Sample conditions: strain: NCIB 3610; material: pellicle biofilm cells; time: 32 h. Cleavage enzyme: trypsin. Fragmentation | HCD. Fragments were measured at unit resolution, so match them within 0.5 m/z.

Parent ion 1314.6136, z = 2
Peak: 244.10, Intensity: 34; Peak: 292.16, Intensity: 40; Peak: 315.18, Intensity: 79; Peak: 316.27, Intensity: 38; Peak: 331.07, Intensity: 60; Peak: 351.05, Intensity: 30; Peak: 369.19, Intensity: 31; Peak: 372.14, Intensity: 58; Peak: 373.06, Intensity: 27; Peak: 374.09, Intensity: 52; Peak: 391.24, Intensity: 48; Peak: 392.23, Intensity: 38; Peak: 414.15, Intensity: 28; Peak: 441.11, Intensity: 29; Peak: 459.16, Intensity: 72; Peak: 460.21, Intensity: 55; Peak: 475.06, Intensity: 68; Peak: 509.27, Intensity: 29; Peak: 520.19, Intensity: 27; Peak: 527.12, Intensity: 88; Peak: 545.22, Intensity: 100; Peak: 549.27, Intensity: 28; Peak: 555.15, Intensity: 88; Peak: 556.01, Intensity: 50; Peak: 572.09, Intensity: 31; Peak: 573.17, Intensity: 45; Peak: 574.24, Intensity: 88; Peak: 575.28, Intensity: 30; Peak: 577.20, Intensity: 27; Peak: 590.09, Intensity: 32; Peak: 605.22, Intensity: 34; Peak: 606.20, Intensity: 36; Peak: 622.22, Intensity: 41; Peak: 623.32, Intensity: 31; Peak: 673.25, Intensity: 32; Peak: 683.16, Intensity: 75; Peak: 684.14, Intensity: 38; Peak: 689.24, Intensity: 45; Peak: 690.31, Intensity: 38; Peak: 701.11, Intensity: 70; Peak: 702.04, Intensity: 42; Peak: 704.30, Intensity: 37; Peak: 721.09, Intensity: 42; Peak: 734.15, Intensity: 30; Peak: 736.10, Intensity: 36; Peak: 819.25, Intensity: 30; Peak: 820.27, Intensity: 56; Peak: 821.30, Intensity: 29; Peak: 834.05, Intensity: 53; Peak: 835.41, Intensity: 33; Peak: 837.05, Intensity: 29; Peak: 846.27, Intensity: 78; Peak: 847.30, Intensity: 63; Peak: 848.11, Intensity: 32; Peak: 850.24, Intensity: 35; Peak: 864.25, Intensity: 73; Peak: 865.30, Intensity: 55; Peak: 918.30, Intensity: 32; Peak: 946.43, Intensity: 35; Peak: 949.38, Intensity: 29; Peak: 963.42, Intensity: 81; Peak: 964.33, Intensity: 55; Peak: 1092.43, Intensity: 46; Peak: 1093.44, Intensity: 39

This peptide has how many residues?
It contains 23 residues.

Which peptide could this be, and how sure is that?
ELSGWQYVPVTC(+57.02)MQEMDVTGGLK (confidence 99%)

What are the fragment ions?
374.09 (y4), 475.06 (y5), 574.24 (y6), 689.24 (y7), 820.27 (y8), 949.38 (y9), 573.17 (b5), 701.11 (b6), 864.25 (b7), 963.42 (b8), 555.15 (b5-H2O), 683.16 (b6-H2O), 846.27 (b7-H2O), 575.28 (y6 iso1), 684.14 (b6-H2O iso1), 821.30 (y8 iso1), 964.33 (b8 iso1)

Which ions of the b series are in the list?
b5, b6, b7 and b8.